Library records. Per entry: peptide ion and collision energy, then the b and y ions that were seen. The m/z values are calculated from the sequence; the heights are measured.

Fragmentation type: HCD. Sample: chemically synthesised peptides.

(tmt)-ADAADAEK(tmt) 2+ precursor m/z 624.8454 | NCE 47
301.207 25 b1
376.276 60 y1
416.234 100 b2
417.232 16 y6^2
487.271 31 b3
505.318 13 y2
558.308 21 b4
576.355 43 y3
673.335 82 b5
691.382 10 y4
744.373 8 b6
833.457 14 y6
873.415 10 b7

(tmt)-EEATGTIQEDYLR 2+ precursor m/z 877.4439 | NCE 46
175.119 100 y1
288.203 14 y2
359.213 49 b1
451.266 74 y3
488.255 55 b2
559.292 29 b3
566.293 13 y4
660.340 21 b4
695.336 5 y5
717.362 34 b5
818.409 37 b6
823.394 3 y6
931.493 9 b7
936.479 3 y7
1094.548 2 y9
1266.632 2 y11
1303.621 3 b10

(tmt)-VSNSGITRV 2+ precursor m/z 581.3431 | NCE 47
118.086 3 y1
274.187 9 y2
329.239 53 b1
375.235 4 y3
416.271 20 b2
522.804 7 b8^2
530.314 31 b3
545.341 6 y5
617.346 25 b4
632.373 7 y6
674.367 100 b5
746.416 3 y7
787.451 19 b6
833.448 29 y8

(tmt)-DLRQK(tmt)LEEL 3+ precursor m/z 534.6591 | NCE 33
307.695 5 b3^2
345.197 73 b1
572.848 9 y7^2
629.390 100 y8^2

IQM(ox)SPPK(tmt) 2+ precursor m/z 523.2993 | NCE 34
242.150 60 b2
376.276 26 y1
389.185 17 b3
402.728 8 y5^2
466.757 7 y6^2
473.328 40 y2
476.217 13 b4
570.381 100 y3
657.413 65 y4
804.449 44 y5

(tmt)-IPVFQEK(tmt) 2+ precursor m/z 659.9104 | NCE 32
343.254 81 b1
376.276 12 y1
440.307 2 b2
488.787 10 y6^2
505.318 10 y2
539.375 4 b3
633.377 10 y3
686.444 3 b4
780.445 17 y4
814.502 2 b5
879.514 4 y5
943.545 2 b6
976.567 100 y6

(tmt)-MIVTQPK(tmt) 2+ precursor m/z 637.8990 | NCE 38
361.211 47 b1
376.276 29 y1
473.328 100 y2
474.295 39 b2
573.363 31 b3
601.387 6 y3
674.411 17 b4
702.435 23 y4
801.503 15 y5
802.469 30 b5
914.587 13 y6

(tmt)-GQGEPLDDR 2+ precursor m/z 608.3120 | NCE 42
175.119 67 y1
287.192 9 b1
290.146 100 y2
405.173 4 y3
415.250 12 b2
472.272 14 b3
601.314 54 b4
615.310 22 y5
698.367 5 b5
744.352 1 y6
801.374 3 y7
811.451 5 b6
926.478 18 b7
929.432 2 y8
1041.505 6 b8

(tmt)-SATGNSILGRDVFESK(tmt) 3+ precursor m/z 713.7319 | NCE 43
317.202 62 b1
376.276 73 y1
388.239 46 b2
463.308 79 y2
489.287 30 b3
546.308 28 b4
583.822 7 y8^2
592.350 42 y3
593.841 10 b10^2
640.364 5 y9^2
651.354 29 b11^2
660.351 60 b5
700.888 4 b12^2
739.419 48 y4
740.422 16 y11^2
747.383 100 b6
774.423 5 b13^2
797.444 4 y12^2
825.954 8 y13^2
838.487 26 y5
838.944 8 b14^2
860.468 44 b7
911.997 6 y15^2
953.514 17 y6
973.552 11 b8

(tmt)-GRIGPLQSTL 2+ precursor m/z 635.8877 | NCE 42
132.102 41 y1
233.150 62 y2
287.192 8 b1
355.729 30 b5^2
412.271 43 b6^2
443.293 30 b2
476.301 100 b7^2
519.817 46 b8^2
570.340 24 b9^2
613.398 11 b4
658.377 5 y6
710.451 16 b5
823.535 38 b6
951.594 11 b7

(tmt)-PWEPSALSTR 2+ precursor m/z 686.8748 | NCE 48
175.119 100 y1
276.167 18 y2
327.223 5 b1
363.199 16 y3
476.283 10 y4
513.302 42 b2
547.320 9 y5
634.352 4 y6
642.345 86 b3
731.405 63 y7
739.398 7 b4
826.430 20 b5
860.447 5 y8
897.467 11 b6
1046.526 3 y9

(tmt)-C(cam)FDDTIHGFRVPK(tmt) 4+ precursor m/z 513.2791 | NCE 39
237.168 5 y2^2
357.220 50 y7^3
364.753 2 y4^2
376.276 10 y1
390.201 18 b1
394.915 2 y8^3
428.598 2 y9^3
438.287 6 y5^2
466.798 85 y6^2
473.328 27 y2
493.573 1 b10^3
535.327 100 y7^2
537.269 9 b2
554.305 2 y12^3
572.397 5 y3
591.869 13 y8^2
642.393 5 y9^2
652.296 17 b3
699.906 3 y10^2
757.420 2 y11^2
767.323 35 b4
830.954 2 y12^2
868.371 18 b5
981.455 4 b6

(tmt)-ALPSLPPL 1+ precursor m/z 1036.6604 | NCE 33
229.155 20 y2
301.207 44 b1
326.207 78 y3
414.291 100 b2
439.292 2 y4
511.344 5 b3
598.376 63 b4
623.376 5 y6
711.460 67 b5
808.513 2 b6